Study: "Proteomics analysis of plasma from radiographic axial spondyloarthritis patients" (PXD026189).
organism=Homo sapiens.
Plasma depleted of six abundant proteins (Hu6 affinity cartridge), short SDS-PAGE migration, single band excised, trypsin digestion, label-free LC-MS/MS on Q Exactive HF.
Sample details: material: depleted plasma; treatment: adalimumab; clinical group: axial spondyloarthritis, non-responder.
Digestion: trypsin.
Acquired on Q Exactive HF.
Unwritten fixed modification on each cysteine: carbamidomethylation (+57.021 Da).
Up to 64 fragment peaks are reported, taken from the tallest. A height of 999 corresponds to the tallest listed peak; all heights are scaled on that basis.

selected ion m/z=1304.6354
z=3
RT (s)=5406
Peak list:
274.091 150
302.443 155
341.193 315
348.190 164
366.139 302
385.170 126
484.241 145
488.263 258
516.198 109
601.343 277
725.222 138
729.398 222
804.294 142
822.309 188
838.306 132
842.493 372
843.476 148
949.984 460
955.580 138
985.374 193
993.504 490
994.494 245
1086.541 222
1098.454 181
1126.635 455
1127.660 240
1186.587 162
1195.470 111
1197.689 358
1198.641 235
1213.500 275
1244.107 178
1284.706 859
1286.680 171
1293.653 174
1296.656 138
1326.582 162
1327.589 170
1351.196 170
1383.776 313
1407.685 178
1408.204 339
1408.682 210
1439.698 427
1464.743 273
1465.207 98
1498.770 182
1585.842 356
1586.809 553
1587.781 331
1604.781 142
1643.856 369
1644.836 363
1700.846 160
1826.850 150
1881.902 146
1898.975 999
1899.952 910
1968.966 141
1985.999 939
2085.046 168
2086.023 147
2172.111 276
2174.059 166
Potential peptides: {"IFSEDDDYIDIVDSLSVSPTDSDVSAGNILQLFHGK": "99%"}
Monoisotopic mass: 3910.8636 Da; Precursor error: +5.3 ppm; Bonds covered: 24 of 35; Protein match: Heparin cofactor 2 (SERPIND1, P05546); Organism: Homo sapiens; Order not fixed by the main ion series: I1-S3, E4-D7, S14-L15, P19-T20, S22-D23, G27-N28, H34-K36
Interpreted peaks: y18 = 1898.975, y19 = 1985.999, y12 = 1284.706, y19^2 = 993.504, y18^2 = 949.984, y10 = 1126.635, y7 = 842.493, y11 = 1197.689, y15 = 1585.842, y3 = 341.193, y13 = 1383.776, y5 = 601.343, y21 = 2172.111, b10 = 1213.500, y4 = 488.263, y6 = 729.398, y21^2 = 1086.541, b8 = 985.374, b7 = 822.309, b9 = 1098.454, y24^2 = 1244.107, y27^2 = 1407.685, y25^2 = 1293.653, b11 isotope = 1327.589, y20 = 2085.046, b3 = 348.190, y23^2 = 1186.587, b11 = 1326.582, y16 = 1700.846, y18-17 = 1881.902, b7-18 = 804.294, y19-17 = 1968.966, y8 = 955.580, b10-18 = 1195.470